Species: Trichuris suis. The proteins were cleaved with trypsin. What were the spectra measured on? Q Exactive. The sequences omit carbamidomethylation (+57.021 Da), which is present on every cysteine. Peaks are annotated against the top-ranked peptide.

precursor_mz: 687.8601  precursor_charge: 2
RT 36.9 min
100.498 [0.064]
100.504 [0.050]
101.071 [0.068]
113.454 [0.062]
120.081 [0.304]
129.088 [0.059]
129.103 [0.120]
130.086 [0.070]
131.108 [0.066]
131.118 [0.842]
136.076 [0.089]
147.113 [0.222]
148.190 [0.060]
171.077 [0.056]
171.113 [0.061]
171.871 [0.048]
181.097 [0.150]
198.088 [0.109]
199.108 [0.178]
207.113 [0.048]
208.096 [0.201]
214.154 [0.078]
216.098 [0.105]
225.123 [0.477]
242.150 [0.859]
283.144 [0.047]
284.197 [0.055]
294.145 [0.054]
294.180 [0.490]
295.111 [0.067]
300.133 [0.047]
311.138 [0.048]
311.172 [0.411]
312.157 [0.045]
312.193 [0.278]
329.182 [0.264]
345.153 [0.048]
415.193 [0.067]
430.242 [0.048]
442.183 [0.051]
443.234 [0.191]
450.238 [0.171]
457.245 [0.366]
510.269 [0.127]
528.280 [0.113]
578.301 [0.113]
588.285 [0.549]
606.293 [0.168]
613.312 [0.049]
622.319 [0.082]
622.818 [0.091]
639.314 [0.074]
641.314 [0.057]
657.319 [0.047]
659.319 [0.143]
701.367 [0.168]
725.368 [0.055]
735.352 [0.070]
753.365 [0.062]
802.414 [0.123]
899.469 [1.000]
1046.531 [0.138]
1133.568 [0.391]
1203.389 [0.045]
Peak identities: 147.113 [y1], 294.180 [y2], 457.245 [y3], 588.285 [y4], 701.367 [y5], 802.414 [y6], 899.469 [y7], 450.238 [y7++], 1046.531 [y8], 1133.568 [y9], 242.150 [b2], 329.182 [b3], 129.103 [y1-H2O], 130.086 [y1-NH3], 225.123 [b2-NH3], 311.172 [b3-H2O], 312.157 [b3-NH3], 657.319 [b6-NH3], 214.154 [a2], 171.113 [PT-CO internal], 181.097 [PT-H2O internal], 198.088 [QS-H2O internal], 199.108 [PT internal], 216.098 [QS internal], 283.144 [YF-CO internal], 295.111 [MY internal], 311.138 [YF internal], 312.193 [PTI internal], 443.234 [PTIM internal], 606.293 [PTIMY internal], 753.365 [PTIMYF internal], 101.071 [immonium Q], 120.081 [immonium F], 136.076 [immonium Y]
Putative peptide: IQSFPTIMYFK 99%
Formula: C67H99N13O16S | Mass error: +0.2 ppm | Share of listed intensity explained: 73% | Backbone bonds with an ion: 9 of 10 | Protein match: Protein disulfide-isomerase (M513_06612, A0A085N2H7) | Residues: 433-443